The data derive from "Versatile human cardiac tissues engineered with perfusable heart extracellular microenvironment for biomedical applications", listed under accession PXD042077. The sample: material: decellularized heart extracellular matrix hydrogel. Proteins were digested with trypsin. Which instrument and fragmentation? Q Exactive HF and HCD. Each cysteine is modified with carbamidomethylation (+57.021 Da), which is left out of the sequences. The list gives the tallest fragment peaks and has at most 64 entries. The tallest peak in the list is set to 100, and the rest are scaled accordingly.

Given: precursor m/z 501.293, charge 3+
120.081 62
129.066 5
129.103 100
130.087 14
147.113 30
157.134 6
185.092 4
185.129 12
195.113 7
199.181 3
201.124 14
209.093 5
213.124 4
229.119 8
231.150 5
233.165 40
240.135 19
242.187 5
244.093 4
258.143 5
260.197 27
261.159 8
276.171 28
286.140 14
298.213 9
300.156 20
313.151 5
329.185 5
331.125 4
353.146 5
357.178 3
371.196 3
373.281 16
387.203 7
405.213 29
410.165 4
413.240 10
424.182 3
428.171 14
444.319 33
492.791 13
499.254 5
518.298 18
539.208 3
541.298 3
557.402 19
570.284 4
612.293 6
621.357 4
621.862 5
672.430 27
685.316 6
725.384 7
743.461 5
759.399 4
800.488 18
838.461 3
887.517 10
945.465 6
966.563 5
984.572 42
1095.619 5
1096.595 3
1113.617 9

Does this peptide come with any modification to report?
Nope.

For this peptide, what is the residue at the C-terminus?
That is lysine (K).

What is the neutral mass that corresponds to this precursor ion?
The value is 1500.857 Da, the product of (m/z − 1.00728) and 3.

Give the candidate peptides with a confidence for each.
LFKEPSGADIALLK, probability 0.99

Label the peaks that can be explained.
y1-H2O 129.10, Imm-F 120.08, y10 984.57, a2 233.17, y4 444.32, y1 147.11, int(FKE) 405.21, int(FK) 276.17, y2 260.20, y6 672.43, int(ADI) 300.16, int(KE-H2O) 240.14, y5 557.40, y8 800.49, b4 518.30, y3 373.28, y1-NH3 130.09, int(DI-CO) 201.12, y10(2+) 492.79, int(IA) 185.13, int(DIAL) 413.24, y9 887.52, int(IAL) 298.21, y11 1113.62, int(DI) 229.12, b2 261.16, int(FKE-H2O) 387.20, b9 945.47, int(IA-CO) 157.13, y2-H2O 242.19, y12(2+) 13C 621.86, int(KE) 258.14, int(GA) 129.07, y10-H2O 966.56, int(PSGA) 313.15, y7 743.46, int(GAD) 244.09, int(SGAD) 331.13, int(PS) 185.09, y12(2+) 621.36, b7 759.40, int(ADIA) 371.20, y11-NH3 1096.60, int(GADI) 357.18

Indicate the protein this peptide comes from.
Plasminogen (A0A8D1ATP2), residues 663 to 676; number of other genes with the same peptide: 15.

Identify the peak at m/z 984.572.
m/z: 984.572 | Ion: y10 | Description: the last 10 residues (PSGADIALLK), charge 1+